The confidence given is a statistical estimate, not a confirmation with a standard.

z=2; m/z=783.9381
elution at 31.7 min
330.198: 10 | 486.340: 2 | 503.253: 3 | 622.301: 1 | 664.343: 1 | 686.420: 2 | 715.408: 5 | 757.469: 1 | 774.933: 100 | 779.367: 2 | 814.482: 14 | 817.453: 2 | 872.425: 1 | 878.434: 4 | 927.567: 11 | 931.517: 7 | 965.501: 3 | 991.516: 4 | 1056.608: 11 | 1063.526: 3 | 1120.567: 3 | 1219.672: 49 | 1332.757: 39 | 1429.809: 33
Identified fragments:
y4+	486.340
y6+ +AE	686.420
y8+ +GA	814.482
y9+ +L	927.567
y10+ +E	1056.608
y11+ +Y	1219.672
y12+ +I	1332.757
y13+ +P	1429.809
y13++	715.408
b5-H2O+	622.301
b10-H2O+	1063.526
precursor-H2O++	774.933
internal-PIYE	503.253
Proposed peptide: HPIYELGAAELVVR (99%)
Elemental formula: C72H115N19O20; Calculated mass: 1565.8566 Da; Precursor mass error: +3.2 ppm; Intensity explained: 87%; Cleavages seen: 8 of 13; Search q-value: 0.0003; Measured neutral mass: 1565.862 Da; Residues whose order the peaks leave open: G7-A8, A9-E10, L11-R14

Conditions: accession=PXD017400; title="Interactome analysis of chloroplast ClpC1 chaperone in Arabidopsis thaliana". The sample derives from Arabidopsis thaliana. Digestion of the proteins employed trypsin. Instrument | Q Exactive.